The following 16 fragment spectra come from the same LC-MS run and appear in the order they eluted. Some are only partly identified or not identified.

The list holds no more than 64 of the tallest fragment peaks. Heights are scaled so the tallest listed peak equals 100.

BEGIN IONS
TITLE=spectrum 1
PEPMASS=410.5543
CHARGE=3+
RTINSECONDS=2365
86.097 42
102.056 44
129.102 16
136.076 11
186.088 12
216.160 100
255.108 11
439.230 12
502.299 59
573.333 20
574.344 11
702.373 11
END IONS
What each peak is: y(5) (502.299), y(6) (573.333), y(7) (702.373), b(3) (186.088), y(1)-H2O (129.102), b(4)-H2O (255.108), b(6)-H2O (439.230), imm L/I (86.097), imm E (102.056)
Candidates:
1. GGASIAAEAGANLK | highly likely, 90%

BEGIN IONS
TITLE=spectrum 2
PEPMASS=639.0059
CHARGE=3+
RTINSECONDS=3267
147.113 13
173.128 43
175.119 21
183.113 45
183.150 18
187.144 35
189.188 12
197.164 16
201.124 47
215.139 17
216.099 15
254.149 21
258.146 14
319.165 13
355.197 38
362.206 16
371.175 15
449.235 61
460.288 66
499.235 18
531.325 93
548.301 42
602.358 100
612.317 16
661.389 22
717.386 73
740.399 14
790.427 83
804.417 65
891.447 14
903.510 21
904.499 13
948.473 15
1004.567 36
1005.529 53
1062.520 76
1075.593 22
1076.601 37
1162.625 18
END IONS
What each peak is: y(1) (175.119), y(4) (460.288), y(5) (531.325), y(6) (602.358), y(7) (717.386), y(8) (804.417), y(9) (891.447), y(10) (948.473), y(12) (1062.520), b(7) (740.399), PIC[Carbamidomethyl] internal (371.175), PIC[Carbamidomethyl]AG internal (499.235), PIC[Carbamidomethyl]AGL internal (612.317)
Candidates:
1. KIPIC[Carbamidomethyl]AGLGGGSSDAAATLR | almost certain, 99%
Another precursor seems to contribute: LSATIELVSSQK [z=2] - y(1) (147.113), b(2) (201.124), y(4) (449.235), y(5) (548.301), y(6) (661.389), y(7) (790.427), y(8) (903.510), y(9) (1004.567), y(10) (1075.593), y(11) (1162.625)

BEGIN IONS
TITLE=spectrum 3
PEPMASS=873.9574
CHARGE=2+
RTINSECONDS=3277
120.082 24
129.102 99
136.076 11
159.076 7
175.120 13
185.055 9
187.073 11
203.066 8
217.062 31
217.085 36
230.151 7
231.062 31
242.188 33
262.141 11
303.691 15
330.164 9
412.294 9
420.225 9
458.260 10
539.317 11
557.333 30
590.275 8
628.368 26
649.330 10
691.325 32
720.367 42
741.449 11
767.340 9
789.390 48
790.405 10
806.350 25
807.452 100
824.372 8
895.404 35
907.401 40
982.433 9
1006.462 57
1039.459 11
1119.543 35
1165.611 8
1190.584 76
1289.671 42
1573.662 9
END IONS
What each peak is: y(2) (262.141), y(6) (590.275), y(7) (691.325), y(8) (806.350), y(9) (907.401), y(10) (1006.462), y(11) (1119.543), y(12) (1190.584), y(13) (1289.671), b(2) (217.085), b(3) (330.164), b(4) (458.260), b(5) (557.333), b(6) (628.368), b(7) (741.449), y(1)-H2O (129.102), b(5)-H2O (539.317), TG internal (159.076), DD-CO internal (203.066), DD internal (231.062), LK internal (242.188), LKVA internal (412.294)
Candidates:
1. TDLKVAIVTDTGGVDDK | almost certain, 99%

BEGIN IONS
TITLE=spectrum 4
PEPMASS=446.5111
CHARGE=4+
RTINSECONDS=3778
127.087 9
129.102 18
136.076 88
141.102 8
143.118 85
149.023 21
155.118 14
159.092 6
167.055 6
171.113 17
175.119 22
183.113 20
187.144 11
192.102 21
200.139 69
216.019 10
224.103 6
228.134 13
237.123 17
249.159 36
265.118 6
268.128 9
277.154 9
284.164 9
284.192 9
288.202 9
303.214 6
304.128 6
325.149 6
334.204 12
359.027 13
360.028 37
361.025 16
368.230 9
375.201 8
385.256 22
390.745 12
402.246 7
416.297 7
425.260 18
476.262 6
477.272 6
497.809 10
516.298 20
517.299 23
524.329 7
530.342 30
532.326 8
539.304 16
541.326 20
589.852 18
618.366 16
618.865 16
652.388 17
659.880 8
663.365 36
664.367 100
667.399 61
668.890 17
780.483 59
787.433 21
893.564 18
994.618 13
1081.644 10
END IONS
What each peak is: y(2) (303.214), y(3) (416.297), y(4) (530.342), y(5) (667.399), y(5)(2+) (334.204), y(6) (780.483), y(6)(2+) (390.745), y(7) (893.564), y(8) (994.618), y(8)(2+) (497.809), y(9) (1081.644), y(9)(2+) (541.326), y(10)(2+) (589.852), y(11)(2+) (618.366), y(12)(2+) (668.890), b(2) (171.113), b(3) (284.192), y(1)-H2O (129.102), y(3)-NH3(2+) (200.139), y(9)-H2O(2+) (532.326), y(12)-H2O(2+) (659.880), a(2) (143.118), YT-CO internal (237.123), IY-CO internal (249.159), YT internal (265.118), IY internal (277.154), imm Y (136.076), y(11)(2+) isotope (618.865)
Candidates:
1. GLIYTGPSTILHNLRK | almost certain, 99%
Another precursor seems to contribute: NLFMPIR [z=2] - y(1) (175.119), b(2) (228.134), y(2) (288.202), b(3) (375.201), y(3) (385.256), y(4) (516.298), y(5) (663.365)

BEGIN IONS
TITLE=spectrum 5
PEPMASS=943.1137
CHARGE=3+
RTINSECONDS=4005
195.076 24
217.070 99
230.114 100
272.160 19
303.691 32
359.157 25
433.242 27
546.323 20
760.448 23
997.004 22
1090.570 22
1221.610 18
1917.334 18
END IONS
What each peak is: y(4) (433.242), y(5) (546.323), y(7) (760.448), y(10) (1090.570), y(11) (1221.610), b(2) (230.114), b(3) (359.157), IAS internal (272.160)
Candidates:
1. TQEFDSQPSETDKLMTNDTIIASQK | highly likely, 90%

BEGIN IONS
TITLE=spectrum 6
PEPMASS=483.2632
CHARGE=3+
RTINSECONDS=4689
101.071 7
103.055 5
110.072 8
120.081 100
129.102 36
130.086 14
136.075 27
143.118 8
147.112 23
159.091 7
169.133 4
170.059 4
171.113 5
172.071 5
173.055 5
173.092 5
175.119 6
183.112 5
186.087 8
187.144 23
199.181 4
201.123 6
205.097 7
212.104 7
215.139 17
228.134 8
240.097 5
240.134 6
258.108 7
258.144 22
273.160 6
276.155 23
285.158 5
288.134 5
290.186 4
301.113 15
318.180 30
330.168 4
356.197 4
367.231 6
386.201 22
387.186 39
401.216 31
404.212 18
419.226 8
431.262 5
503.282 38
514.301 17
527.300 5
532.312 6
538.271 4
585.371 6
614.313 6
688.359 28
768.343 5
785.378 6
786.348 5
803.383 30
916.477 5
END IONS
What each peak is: y(1) (147.112), y(2) (276.155), y(3) (404.212), y(4) (503.282), y(6) (688.359), y(7) (803.383), y(8) (916.477), b(2) (205.097), b(3) (318.180), b(4) (431.262), b(5) (532.312), y(1)-H2O (129.102), y(1)-NH3 (130.086), y(2)-H2O (258.144), y(3)-H2O (386.201), y(3)-NH3 (387.186), y(5)-NH3 (614.313), y(7)-H2O (785.378), b(5)-H2O (514.301), a(3) (290.186), GI-CO internal (143.118), GI internal (171.113), DG internal (173.055), GQ internal (186.087), LT-CO internal (187.144), LT internal (215.139), QV internal (228.134), QE-H2O internal (240.097), QE internal (258.108), GQV internal (285.158), DGQ internal (301.113), TLD internal (330.168), imm Q (101.071), imm F (120.081)
Candidates:
1. FGILTLDGQVQEK | almost certain, 99%

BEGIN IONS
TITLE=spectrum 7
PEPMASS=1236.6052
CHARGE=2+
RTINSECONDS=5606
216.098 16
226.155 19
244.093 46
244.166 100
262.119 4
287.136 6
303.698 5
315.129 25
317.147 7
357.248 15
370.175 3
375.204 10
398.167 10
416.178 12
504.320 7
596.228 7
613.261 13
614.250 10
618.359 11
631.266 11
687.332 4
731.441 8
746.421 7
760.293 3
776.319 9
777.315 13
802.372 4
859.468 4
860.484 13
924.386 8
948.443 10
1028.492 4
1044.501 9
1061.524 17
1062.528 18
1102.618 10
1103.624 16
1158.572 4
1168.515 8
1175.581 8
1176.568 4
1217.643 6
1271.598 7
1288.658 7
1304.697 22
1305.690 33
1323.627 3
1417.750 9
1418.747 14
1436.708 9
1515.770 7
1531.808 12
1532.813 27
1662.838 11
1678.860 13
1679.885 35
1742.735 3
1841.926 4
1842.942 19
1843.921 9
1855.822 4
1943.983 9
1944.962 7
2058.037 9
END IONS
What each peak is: y(2) (244.166), y(3) (357.248), y(4) (504.320), y(5) (618.359), y(6) (731.441), y(7) (860.484), y(9) (1102.618), y(10) (1217.643), y(11) (1304.697), y(12) (1417.750), y(13) (1531.808), y(14) (1678.860), y(15) (1841.926), b(2) (244.093), b(3) (315.129), b(4) (416.178), b(6) (631.266), b(10) (1168.515), y(2)-H2O (226.155), b(4)-H2O (398.167), b(6)-H2O (613.261), b(6)-NH3 (614.250), b(7)-H2O (776.319), b(7)-NH3 (777.315), b(8)-NH3 (924.386), a(2) (216.098), a(3) (287.136), FN internal (262.119), TNT internal (317.147), FNI internal (375.204), y(11) isotope (1305.690), y(12) isotope (1418.747)
Candidates:
1. DQATNTYFNISDNKEINFLPK | almost certain, 99%

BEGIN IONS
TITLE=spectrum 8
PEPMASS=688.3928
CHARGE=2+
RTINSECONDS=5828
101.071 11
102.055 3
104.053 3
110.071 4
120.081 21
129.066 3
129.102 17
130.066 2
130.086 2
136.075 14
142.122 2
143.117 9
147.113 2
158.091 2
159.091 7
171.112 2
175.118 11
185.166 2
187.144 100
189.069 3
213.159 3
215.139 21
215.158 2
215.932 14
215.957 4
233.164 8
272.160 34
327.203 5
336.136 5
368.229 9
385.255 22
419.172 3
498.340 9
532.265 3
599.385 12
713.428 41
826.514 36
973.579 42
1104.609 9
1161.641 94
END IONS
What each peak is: y(1) (175.118), y(3) (385.255), y(4) (498.340), y(5) (599.385), y(6) (713.428), y(7) (826.514), y(8) (973.579), y(10) (1161.641), b(2) (215.139), b(3) (272.160), y(1)-NH3 (158.091), y(3)-NH3 (368.229), a(2) (187.144), IG-CO internal (143.117), IG internal (171.112), GM internal (189.069), GMF internal (336.136), imm M (104.053), imm F (120.081)
Candidates:
1. TIGMFINTLPIR | almost certain, 99%

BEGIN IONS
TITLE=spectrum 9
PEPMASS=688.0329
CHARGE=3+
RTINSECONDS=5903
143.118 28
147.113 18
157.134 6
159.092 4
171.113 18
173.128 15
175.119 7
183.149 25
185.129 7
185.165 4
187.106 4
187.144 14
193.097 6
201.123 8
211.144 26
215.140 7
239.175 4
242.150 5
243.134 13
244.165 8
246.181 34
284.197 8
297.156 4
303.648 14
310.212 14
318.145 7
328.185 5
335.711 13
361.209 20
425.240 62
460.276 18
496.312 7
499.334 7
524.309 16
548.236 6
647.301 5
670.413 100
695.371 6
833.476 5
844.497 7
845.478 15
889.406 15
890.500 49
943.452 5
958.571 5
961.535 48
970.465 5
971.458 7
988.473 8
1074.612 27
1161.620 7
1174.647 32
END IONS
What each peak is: y(1) (147.113), y(2) (246.181), y(3) (361.209), y(4) (460.276), y(6) (670.413), y(6)(2+) (335.711), y(7) (833.476), y(8) (890.500), y(9) (961.535), y(10) (1074.612), b(2) (171.113), b(3) (284.197), b(6) (647.301), b(9) (889.406), b(10) (988.473), b(10)-H2O (970.465), b(10)-NH3 (971.458), a(2) (143.118), LA-CO internal (157.134), PI-CO internal (183.149), LA internal (185.129), PI internal (211.144), IE-CO internal (215.140), LAG internal (242.150), IE internal (243.134), PIV internal (310.212), GYP internal (318.145), IVD internal (328.185), PIVD internal (425.240), PIVDV internal (524.309)
Candidates:
1. GLIESM[Oxidation]ANGVLAGYPIVDVK | almost certain, 99%

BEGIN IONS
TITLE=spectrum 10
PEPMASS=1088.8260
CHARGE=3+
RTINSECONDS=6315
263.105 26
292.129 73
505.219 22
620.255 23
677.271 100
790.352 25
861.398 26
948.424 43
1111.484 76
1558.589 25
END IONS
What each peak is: y(4) (505.219), y(5) (620.255), y(6) (677.271), y(7) (790.352), y(8) (861.398), y(9) (948.424), y(10) (1111.484), YQ internal (292.129)
Candidates:
1. YSTAEYNNLDIYQINSTYYSALGDDDQK | highly likely, 90%

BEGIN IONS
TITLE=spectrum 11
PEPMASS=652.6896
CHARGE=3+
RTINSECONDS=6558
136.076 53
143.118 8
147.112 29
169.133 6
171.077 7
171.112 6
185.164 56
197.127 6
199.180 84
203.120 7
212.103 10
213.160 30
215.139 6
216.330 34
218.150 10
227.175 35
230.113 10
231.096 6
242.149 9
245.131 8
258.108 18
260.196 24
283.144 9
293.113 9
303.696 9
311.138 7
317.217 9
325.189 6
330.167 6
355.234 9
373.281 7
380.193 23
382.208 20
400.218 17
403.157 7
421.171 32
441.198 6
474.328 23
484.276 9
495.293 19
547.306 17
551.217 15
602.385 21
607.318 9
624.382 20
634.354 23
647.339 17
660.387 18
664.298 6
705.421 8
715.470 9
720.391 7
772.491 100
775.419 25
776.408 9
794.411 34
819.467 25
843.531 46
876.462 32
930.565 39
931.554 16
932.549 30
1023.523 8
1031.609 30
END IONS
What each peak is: y(1) (147.112), y(2) (260.196), y(3) (373.281), y(4) (474.328), y(5) (602.385), y(6) (715.470), y(7) (772.491), y(8) (843.531), y(9) (930.565), y(10) (1031.609), b(2) (227.175), b(3) (355.234), b(4) (484.276), b(5) (647.339), b(6) (794.411), a(2) (199.180), GL-CO internal (143.118), GL internal (171.112), TI-H2O internal (197.127), QT-H2O internal (212.103), TI internal (215.139), QT internal (230.113), IQ internal (242.149), QE internal (258.108), YF-CO internal (283.144), EY internal (293.113), YF internal (311.138), GLQT internal (400.218), QEY internal (421.171), imm Y (136.076)
Candidates:
1. LIQEYFMTSAGLQTIIK | almost certain, 99%

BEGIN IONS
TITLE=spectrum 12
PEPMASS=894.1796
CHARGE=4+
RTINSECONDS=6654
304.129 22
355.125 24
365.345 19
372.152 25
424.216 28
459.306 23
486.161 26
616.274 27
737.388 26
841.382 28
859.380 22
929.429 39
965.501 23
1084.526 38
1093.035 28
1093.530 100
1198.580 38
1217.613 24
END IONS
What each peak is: y(3) (424.216), y(6) (737.388), y(8) (965.501), y(20)(2+) (1093.035), b(3) (372.152), b(5) (616.274), b(8) (929.429), y(20)-NH3(2+) (1084.526), b(3)-NH3 (355.125), b(4)-NH3 (486.161), b(7)-NH3 (841.382)
Candidates:
1. QNEMILEAYSPLGTGSIFDNQTAQDLANKYNK | about even, 60%
2. something else | about even, 40%

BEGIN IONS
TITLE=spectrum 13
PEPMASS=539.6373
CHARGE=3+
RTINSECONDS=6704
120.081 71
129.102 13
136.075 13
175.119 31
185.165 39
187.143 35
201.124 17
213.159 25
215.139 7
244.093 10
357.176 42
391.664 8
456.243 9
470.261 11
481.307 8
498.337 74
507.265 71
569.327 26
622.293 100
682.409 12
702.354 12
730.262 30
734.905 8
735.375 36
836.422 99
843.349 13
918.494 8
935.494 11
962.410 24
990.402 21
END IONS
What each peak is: y(1) (175.119), y(4) (507.265), y(5) (622.293), y(6) (735.375), y(7) (836.422), y(8) (935.494), b(2) (213.159), b(5) (569.327), b(6) (682.409), a(2) (185.165), TI-CO internal (187.143), VT internal (201.124), TI internal (215.139), DQ internal (244.093), LDQ internal (357.176), DQLV internal (456.243), LLDQ internal (470.261), imm F (120.081)
Candidates:
1. VLLDQLVTIDFNAR | almost certain, 99%

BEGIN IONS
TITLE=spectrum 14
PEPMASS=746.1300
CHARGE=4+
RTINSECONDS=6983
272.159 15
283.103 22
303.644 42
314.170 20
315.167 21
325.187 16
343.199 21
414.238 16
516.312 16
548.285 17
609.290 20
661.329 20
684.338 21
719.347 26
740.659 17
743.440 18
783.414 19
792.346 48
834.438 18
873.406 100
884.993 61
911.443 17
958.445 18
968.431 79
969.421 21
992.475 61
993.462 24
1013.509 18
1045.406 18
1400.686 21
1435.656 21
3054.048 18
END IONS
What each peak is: y(5) (661.329), y(18)(2+) (1013.509), b(3) (272.159), b(4) (343.199), b(5) (414.238), y(8)-NH3 (958.445), b(4)-H2O (325.187)
Candidates:
1. SALAAIADGSVDMIVGTHALIQEGVDYHK | about even, 60%
2. something else | about even, 40%

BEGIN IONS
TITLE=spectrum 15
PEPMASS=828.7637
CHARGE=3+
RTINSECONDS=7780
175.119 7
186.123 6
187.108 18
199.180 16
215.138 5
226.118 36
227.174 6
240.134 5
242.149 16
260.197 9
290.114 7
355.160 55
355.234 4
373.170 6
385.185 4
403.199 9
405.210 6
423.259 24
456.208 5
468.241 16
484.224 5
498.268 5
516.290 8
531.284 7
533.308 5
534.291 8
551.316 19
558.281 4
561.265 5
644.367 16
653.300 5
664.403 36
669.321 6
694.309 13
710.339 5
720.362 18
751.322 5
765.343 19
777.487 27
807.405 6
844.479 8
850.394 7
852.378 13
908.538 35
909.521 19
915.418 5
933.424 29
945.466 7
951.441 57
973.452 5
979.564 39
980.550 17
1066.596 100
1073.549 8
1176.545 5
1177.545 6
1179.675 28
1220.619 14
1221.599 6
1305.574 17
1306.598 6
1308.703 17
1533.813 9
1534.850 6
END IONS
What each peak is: y(1) (175.119), y(4) (531.284), y(5) (644.367), y(7) (844.479), y(9) (1073.549), y(10) (1220.619), b(2) (227.174), a(2) (199.180)
Candidates:
1. LIAYVSQDNFLFNDSILENIR | highly likely, 90%
Another precursor seems to contribute: VSANGKEYTPQEISAMILQYLK [z=3] - b(2) (187.108), y(2) (260.197), y(3) (423.259), y(4) (551.316), y(10) (1179.675), y(13) (1533.813)

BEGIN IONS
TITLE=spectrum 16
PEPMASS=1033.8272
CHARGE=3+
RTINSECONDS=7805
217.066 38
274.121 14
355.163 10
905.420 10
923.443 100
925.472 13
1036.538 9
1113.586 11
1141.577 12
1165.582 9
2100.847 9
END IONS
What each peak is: y(8) (923.443), y(9) (1036.538), y(10) (1165.582), y(8)-H2O (905.420), LC[Carbamidomethyl] internal (274.121)
Candidates:
1. M[Oxidation]AALGEDGVLC[Carbamidomethyl]LLSDSTNAEIPTFTNSEK | about even, 60%
2. something else | about even, 40%

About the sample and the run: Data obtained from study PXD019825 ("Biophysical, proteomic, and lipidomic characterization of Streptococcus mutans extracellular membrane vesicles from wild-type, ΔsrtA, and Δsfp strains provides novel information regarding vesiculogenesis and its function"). The sample material stems from Streptococcus mutans serotype C. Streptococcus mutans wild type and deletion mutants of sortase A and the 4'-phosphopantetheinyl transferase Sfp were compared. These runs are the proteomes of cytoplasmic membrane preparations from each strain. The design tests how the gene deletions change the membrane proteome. Sample conditions: material: cytoplasmic membrane; medium: Terleckyj defined medium; genotype: srtA deletion. The proteins had been digested by trypsin. Spectrometer: Q Exactive HF.